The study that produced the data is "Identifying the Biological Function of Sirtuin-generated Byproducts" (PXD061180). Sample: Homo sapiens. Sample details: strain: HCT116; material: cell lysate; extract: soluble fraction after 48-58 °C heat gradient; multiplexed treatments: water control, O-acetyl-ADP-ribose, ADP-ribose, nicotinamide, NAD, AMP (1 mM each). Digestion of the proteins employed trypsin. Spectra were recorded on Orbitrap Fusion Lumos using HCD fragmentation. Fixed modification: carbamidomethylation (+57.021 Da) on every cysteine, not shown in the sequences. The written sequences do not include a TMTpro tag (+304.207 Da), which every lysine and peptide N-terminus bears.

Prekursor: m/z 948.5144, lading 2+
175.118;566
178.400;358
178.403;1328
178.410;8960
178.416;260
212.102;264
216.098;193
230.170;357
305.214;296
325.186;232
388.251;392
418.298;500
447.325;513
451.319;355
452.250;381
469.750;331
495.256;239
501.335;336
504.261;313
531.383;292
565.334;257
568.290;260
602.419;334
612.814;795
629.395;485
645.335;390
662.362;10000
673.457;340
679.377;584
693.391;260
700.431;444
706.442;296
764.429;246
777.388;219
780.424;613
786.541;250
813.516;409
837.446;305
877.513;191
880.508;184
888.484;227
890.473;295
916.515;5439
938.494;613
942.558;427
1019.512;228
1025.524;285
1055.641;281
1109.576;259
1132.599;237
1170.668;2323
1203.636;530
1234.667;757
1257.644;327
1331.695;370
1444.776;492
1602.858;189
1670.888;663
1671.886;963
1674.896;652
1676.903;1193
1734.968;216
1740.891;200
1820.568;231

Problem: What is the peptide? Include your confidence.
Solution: {"M(+15.99)IQALELDPNLYR": "99%"}

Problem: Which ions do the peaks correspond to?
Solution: y5 at 662.362, prec-CH4SO^2+ at 916.515, b8-CH4SO at 1170.668, b8 at 1234.667, y1 at 175.118, y10 at 1203.636, y12 at 1444.776, b3-CH4SO at 629.395, b4-CH4SO at 700.431, b6-CH4SO at 942.558, b5-CH4SO at 813.516, y5-NH3 at 645.335, b1 at 452.250, b2-CH4SO at 501.335, cleaved tag at 305.214, y7 at 890.473, b7-CH4SO at 1055.641, b3 at 693.391, b2 at 565.334, b4 at 764.429, y9 at 1132.599, internal-PNL at 325.186, y8 at 1019.512, y6 at 777.388, b5 at 877.513

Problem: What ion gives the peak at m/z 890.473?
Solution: At m/z 890.473 the ion is y7, which denotes the last 7 residues (LDPNLYR), charge 1+.